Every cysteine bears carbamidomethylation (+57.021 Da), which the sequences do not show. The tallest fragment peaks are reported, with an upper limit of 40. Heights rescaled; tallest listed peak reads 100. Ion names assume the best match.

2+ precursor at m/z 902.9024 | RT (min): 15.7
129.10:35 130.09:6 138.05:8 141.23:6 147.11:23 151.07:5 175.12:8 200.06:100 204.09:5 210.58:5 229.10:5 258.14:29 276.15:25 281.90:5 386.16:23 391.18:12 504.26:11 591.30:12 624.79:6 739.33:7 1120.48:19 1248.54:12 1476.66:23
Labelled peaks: y1-H2O at 129.10 | y1-NH3 at 130.09 | y1 at 147.11 | PM internal at 229.10 | y2-H2O at 258.14 | y2 at 276.15 | y3 at 391.18 | y4 at 504.26 | y5 at 591.30 | y11²⁺ at 624.79 | y10 at 1120.48 | y13 at 1476.66
Candidates, best first: {"VNDPMKNDDNASIDEK": 0.99}
Modified residues: none
Formula: C72H117N21O31S
Error: -2.4 ppm
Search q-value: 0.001
Protein: Very long-chain specific acyl-CoA dehydrogenase, mitochondrial (LOC412025, A0A7M7GP99)
Residues: 96-111
Protein's organism: Apis mellifera

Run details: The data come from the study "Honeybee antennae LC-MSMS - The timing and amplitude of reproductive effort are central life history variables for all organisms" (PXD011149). organism=Apis mellifera. Nurse bee antennae homogenized in liquid nitrogen, urea/thiourea/CHAPS lysis, trypsin digestion, high pH reversed-phase fractionation into 7 fractions; nano-LC-MS/MS on Q Exactive HF with EASY-nLC 1200; label-free quantification in PEAKS. Cleaved with trypsin.